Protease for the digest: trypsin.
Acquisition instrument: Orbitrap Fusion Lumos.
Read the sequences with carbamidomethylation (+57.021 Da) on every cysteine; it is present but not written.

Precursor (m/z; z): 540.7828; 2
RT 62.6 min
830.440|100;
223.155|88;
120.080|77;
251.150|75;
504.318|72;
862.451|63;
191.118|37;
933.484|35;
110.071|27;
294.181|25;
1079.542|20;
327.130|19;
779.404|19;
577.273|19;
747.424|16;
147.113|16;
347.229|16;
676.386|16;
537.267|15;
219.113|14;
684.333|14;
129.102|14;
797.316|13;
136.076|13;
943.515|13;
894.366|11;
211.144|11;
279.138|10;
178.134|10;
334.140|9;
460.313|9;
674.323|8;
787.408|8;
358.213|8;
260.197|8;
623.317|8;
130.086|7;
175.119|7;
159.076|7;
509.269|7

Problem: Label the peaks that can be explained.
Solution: {"y1": 147.113, "y2": 260.197, "y3": 347.229, "y4": 460.313, "y6": 676.386, "y7": 747.424, "y8": 862.451, "y9": 933.484, "b2": 219.113, "b3": 334.140, "y1-H2O": 129.102, "y1-NH3": 130.086, "a2": 191.118, "Imm-F": 120.080}

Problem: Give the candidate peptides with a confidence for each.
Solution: FADASEISLK, 99%
Further peaks fit a co-eluting peptide: HLPNDPLFK [z=2] - b2 251.150, y2 294.181, y4 504.318, b5 577.273, b6 674.323, b7 787.408, y7 830.440